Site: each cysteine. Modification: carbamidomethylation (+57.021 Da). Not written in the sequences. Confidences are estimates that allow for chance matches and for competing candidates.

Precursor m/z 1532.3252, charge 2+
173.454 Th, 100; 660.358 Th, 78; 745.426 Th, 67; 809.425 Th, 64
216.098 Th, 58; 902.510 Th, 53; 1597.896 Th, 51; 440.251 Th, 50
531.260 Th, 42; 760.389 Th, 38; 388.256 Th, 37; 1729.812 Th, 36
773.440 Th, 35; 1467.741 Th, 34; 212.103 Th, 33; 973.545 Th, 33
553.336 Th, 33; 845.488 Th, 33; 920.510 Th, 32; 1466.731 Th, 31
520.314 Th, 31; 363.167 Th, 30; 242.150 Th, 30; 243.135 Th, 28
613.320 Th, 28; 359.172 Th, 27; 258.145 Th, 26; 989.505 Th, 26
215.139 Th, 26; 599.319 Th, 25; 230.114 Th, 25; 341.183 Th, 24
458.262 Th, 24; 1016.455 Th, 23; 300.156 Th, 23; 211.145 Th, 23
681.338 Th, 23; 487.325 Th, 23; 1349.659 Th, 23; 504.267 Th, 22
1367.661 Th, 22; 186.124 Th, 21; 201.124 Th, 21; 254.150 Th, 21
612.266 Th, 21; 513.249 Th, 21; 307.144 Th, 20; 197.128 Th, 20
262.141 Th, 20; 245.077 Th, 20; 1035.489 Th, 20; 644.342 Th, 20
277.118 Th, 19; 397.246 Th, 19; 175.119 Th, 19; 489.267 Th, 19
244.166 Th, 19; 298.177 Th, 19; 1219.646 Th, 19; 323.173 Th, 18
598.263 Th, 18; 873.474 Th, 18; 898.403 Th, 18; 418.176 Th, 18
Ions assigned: 388.256 y3; 487.325 y4; 845.488 y7; 902.510 y8; 973.545 y9; 1597.896 y15; 531.260 b5; 644.342 b6; 1035.489 b9; 1367.661 b12; 1466.731 b13; 258.145 y2-NH3; 513.249 b5-H2O; 1349.659 b12-H2O; 298.177 internal-PVT; 300.156 internal-VEA; 359.172 internal-PNF; 397.246 internal-VPVT; 418.176 internal-GMTQ; 1467.741 b13 isotope
Shortlist:
* IGMTQIFEDGKFVPVTVVEAGPNFVLQK [high]
Mods: none
Formula: C142H223N33O40S
Mass error: +6.8 ppm
Share of listed intensity explained: 30%
Bond coverage: 10 of 27
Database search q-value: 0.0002
Protein match: Large ribosomal subunit protein uL3 (rplC, Q8RIF5)
Residues: 9-36
Order taken from the database: I1-Q5, F7-D9, G10-F12, P14-E19, P22-F24, L26-K28

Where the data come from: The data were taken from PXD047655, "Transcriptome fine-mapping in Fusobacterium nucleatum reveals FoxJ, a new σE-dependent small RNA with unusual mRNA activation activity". The specimen is from Fusobacterium nucleatum subsp. nucleatum ATCC 23726. The sample: strain: ATCC 23726; material: cells; genome: NZ_CP028109.1. Enzymatic digestion was performed using trypsin. Mass spectrometer Orbitrap Fusion, fragmentation HCD.